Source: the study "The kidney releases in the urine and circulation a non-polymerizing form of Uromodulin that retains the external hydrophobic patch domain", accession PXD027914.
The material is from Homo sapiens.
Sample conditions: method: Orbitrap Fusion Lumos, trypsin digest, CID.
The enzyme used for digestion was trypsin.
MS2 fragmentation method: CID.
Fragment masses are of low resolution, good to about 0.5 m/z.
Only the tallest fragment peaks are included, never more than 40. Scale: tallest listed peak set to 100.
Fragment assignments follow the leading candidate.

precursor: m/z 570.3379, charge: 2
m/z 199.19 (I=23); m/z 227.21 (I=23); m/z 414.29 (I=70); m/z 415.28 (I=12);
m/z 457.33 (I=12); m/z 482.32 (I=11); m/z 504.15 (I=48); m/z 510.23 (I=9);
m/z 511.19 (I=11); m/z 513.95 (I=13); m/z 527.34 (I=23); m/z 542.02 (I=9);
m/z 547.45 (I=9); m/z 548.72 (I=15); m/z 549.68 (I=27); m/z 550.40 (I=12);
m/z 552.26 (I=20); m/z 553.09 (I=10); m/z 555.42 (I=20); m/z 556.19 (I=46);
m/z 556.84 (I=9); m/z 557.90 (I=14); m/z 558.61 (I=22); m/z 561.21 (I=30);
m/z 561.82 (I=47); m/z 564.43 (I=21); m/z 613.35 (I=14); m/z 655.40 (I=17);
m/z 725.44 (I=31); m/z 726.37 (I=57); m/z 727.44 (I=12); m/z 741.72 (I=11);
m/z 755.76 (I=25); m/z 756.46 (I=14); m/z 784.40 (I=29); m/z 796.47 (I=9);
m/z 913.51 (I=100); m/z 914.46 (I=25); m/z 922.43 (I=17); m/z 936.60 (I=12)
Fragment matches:
a(2)+ 199.19
b(2)+ 227.21
y(4)+ 414.29
y(4)+ iso1 415.28
y(8)++ or a(4)+ 457.33
y(9)++ 513.95
y(5)+ 527.34
precursor-H2O++ 561.82
b(5)+ 613.35
y(6)+ 655.40
b(6)+ 726.37
b(6)+ iso1 727.44
y(7)+ 784.40
y(8)+ 913.51
y(8)+ iso1 914.46
b(8)+ 936.60
Rank 1: LLEEQLPLGK (confidence 0.99)
PTMs: none
Precursor error: +1.3 ppm
Share of listed intensity explained: 52%
Cleavages seen: 7 of 9
Species: Homo sapiens
Stretches of unproven order: P7-L8, G9-K10